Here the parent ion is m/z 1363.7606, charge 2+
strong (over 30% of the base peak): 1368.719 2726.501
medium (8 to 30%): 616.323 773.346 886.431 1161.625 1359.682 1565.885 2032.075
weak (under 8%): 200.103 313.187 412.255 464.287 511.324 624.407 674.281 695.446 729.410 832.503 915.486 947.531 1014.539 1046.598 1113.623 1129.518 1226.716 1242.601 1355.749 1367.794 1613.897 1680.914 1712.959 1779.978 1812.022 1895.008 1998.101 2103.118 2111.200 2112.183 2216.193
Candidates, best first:
- AQLVVIAHDVDPIEIVVWLPALC[Carbamidomethyl]R (prob. 99%)
Calculated monoisotopic mass: 2725.4989 Da | Backbone bonds with an ion: 17 of 23 | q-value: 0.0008 | Precursor neutral mass: 2725.507 Da
Ion assignments:
2726.501 parent
1565.885 y13
1161.625 b11
616.323 y5
2032.075 y17
1895.008 y16
915.486 y7
1680.914 y14
729.410 y6
412.255 b4
947.531 b9
1779.978 y15
2216.193 y19
511.324 b5
1046.598 b10
1355.749 y11
313.187 b3
1812.022 b17
832.503 b8
2103.118 y18
1113.623 y9
1998.101 b18
1712.959 b16
624.407 b6
1226.716 y10
695.446 b7
2111.200 b19
200.103 b2
1613.897 b15

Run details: This one is from Nematostella vectensis. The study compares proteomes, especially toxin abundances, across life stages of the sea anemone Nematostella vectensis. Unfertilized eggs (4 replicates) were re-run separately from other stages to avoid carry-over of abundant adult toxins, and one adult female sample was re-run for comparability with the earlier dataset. The enzyme used for digestion was trypsin. MS/MS acquired on Q Exactive. Processing: isotope clusters collapsed and converted to charge 1; other peaks left as measured.